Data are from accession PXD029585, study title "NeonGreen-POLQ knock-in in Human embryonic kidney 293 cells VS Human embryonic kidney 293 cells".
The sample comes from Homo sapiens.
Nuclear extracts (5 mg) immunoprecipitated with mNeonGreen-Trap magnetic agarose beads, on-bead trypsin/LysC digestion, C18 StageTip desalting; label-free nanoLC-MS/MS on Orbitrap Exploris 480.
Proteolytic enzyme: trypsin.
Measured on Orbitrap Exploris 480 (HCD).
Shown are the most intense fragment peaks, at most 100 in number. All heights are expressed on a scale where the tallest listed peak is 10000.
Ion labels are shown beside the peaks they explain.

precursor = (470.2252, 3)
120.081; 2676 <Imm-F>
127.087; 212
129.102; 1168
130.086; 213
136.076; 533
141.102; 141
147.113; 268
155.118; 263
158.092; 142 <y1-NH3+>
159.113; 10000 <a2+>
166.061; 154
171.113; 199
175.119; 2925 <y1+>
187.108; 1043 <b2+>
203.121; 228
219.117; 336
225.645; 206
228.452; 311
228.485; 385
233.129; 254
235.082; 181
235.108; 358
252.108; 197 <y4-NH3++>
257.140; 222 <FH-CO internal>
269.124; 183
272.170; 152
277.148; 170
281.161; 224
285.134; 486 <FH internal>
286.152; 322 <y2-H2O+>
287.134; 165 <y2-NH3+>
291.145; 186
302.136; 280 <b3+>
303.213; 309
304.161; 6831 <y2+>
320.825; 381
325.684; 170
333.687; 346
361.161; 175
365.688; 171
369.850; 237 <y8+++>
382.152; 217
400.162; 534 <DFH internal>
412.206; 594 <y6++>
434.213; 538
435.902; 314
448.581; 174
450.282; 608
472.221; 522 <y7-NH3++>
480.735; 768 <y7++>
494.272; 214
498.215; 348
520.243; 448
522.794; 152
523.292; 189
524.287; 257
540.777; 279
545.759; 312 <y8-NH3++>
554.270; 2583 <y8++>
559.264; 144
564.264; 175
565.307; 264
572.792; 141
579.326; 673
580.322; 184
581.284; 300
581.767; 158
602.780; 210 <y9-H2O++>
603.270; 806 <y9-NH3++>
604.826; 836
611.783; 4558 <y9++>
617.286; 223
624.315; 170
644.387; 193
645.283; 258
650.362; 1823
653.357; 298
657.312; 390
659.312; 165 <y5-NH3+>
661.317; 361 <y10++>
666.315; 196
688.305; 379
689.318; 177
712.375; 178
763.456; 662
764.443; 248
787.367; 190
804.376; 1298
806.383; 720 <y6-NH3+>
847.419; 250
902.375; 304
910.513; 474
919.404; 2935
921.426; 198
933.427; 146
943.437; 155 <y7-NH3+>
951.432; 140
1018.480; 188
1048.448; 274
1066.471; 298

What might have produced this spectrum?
{"SVDFHFRTDER": "confident"}
Another precursor seems to contribute: M[Oxidation]VNHFIAEFKR [z=3] - 303.21 (y2+); 450.28 (y3+); 498.22 (b4+); 579.33 (y4+); 645.28 (b5+); 650.36 (y5+); 910.51 (y7+)